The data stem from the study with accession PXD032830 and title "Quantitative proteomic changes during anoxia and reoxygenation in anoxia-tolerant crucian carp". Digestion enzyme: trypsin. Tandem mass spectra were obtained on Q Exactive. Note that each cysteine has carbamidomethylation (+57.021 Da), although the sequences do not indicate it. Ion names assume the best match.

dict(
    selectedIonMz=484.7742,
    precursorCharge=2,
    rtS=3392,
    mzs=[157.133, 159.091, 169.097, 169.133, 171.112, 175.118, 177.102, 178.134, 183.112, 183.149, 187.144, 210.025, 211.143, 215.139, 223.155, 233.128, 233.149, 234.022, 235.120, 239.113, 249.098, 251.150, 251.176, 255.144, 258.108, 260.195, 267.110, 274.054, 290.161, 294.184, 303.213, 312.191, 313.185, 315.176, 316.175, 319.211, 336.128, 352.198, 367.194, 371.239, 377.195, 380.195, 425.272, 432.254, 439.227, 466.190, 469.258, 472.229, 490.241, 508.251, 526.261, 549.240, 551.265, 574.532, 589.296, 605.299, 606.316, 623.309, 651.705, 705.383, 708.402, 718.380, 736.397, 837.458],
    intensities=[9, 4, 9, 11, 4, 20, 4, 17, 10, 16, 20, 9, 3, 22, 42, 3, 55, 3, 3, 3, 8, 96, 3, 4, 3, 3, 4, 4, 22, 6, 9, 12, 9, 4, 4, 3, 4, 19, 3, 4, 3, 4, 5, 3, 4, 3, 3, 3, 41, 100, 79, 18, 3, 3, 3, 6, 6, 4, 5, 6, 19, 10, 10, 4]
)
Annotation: 233.149 (y2 +TL) | 251.150 (b2 +HL) | 352.198 (b3 +T) | 439.227 (b4 +S) | 526.261 (b5 +S) | 623.309 (b6 +P) | 736.397 (b7 +L) | 215.139 (y2-H2O) | 425.272 (y4-H2O) | 508.251 (b5-H2O) | 605.299 (b6-H2O) | 718.380 (b7-H2O) | 223.155 (a2) | 708.402 (a7) | 183.149 (internal PL-CO) | 211.143 (internal PL) | 312.191 (internal PLT)
Peptide: HLTSSPLTL, probability 0.50; HLTSSPITL, probability 0.50